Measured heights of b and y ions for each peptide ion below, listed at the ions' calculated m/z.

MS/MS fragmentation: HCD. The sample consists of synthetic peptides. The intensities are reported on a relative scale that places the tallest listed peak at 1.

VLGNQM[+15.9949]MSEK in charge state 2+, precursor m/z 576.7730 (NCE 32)
147.113 <0.082> y1
213.160 <0.423> b2
270.181 <0.057> b3
276.155 <0.047> y2
363.187 <0.148> y3
384.224 <0.025> b4
385.165 <0.018> y6^2
442.186 <0.029> y7^2
470.697 <0.026> y8^2
512.283 <0.014> b5
527.239 <0.201> y9^2
641.263 <0.202> y5
769.322 <0.097> y6
877.391 <0.263> b8
883.365 <0.095> y7
940.386 <1.000> y8
1053.470 <0.116> y9

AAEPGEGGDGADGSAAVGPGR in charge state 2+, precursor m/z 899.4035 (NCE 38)
143.081 <0.167> b2
175.119 <0.228> y1
329.193 <0.212> y3
386.215 <0.759> y4
485.283 <0.221> y5
556.320 <0.196> y6
627.357 <0.181> y7
714.389 <0.153> y8
763.845 <0.286> y18^2
771.411 <1.000> y9
886.438 <0.479> y10
957.475 <0.173> y11
1014.496 <0.847> y12
1129.523 <0.168> y13
1186.545 <0.242> y14
1243.566 <0.537> y15
1372.609 <0.056> y16
1429.630 <0.232> y17
1526.683 <0.131> y18

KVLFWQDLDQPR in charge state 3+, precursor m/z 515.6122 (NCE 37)
136.589 <0.010> y2^2
175.119 <0.206> y1
200.619 <0.003> y3^2
228.171 <0.055> b2
272.172 <0.401> y2
314.674 <0.008> y5^2
337.705 <0.037> b5^2
341.255 <0.188> b3
400.230 <0.895> y3
488.323 <0.307> b4
515.257 <1.000> y4
628.341 <0.443> y5
674.402 <0.120> b5
743.368 <0.703> y6
802.461 <0.017> b6
871.427 <0.101> y7
917.488 <0.087> b7
1057.506 <0.013> y8

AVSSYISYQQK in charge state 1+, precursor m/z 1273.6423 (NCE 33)
147.113 <0.046> y1
171.113 <0.078> b2
258.145 <0.224> b3
275.171 <0.155> y2
345.177 <0.091> b4
403.230 <0.160> y3
508.240 <0.250> b5
566.293 <0.544> y4
621.324 <0.152> b6
653.325 <1.000> y5
708.356 <0.095> b7
766.409 <0.359> y6
871.420 <0.054> b8
929.473 <0.144> y7
999.478 <0.048> b9
1016.505 <0.116> y8
1103.537 <0.185> y9

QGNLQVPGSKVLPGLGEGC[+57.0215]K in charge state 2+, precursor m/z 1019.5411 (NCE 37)
147.113 <0.030> y1
186.087 <0.077> b2
300.130 <0.227> b3
307.143 <0.061> y2
364.165 <0.144> y3
413.214 <0.184> b4
493.208 <0.040> y4
541.273 <0.062> b5
550.229 <0.166> y5
640.341 <0.025> b6
663.313 <0.067> y6
699.874 <0.024> y14^2
720.334 <0.101> y7
817.387 <1.000> y8
930.471 <0.171> y9
1029.540 <0.046> y10
1108.611 <0.009> b11
1157.635 <0.023> y11
1244.667 <0.008> y12
1301.688 <0.025> y13
1398.741 <0.247> y14
1497.809 <0.028> y15

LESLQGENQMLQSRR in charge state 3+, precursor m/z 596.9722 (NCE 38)
175.119 <0.358> y1
243.134 <0.506> b2
330.166 <0.154> b3
331.220 <0.014> y2
395.721 <0.044> y6^2
418.252 <0.028> y3
459.751 <0.046> y7^2
516.772 <0.257> y8^2
546.311 <0.040> y4
581.293 <0.052> y9^2
609.804 <0.537> y10^2
659.395 <0.017> y5
673.833 <0.401> y11^2
730.375 <0.214> y12^2
757.373 <0.032> b7
773.891 <1.000> y13^2
790.435 <0.032> y6
838.413 <0.275> y14^2
1161.579 <0.013> y9
1218.601 <0.029> y10

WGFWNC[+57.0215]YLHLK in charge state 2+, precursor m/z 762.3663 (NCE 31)
147.113 <0.403> y1
244.108 <1.000> b2
260.197 <0.522> y2
391.176 <0.394> b3
397.256 <0.789> y3
510.340 <0.280> y4
567.282 <0.125> y8^2
640.816 <0.211> y9^2
669.327 <0.142> y10^2
673.403 <0.200> y5
691.299 <0.104> b5
833.434 <0.532> y6
947.477 <0.998> y7
1133.556 <0.839> y8
1280.625 <0.221> y9
1337.646 <0.412> y10

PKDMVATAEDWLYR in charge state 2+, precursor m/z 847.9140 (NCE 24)
175.119 <0.208> y1
226.155 <0.367> b2
571.291 <0.749> b5
637.346 <0.209> y4
642.328 <0.535> b6
743.376 <0.207> b7
799.388 <0.168> y13^2
814.413 <0.135> b8
881.415 <0.133> y6
952.452 <0.194> y7
1053.500 <0.699> y8
1124.537 <1.000> y9
1223.605 <0.144> y10
1469.673 <0.367> y12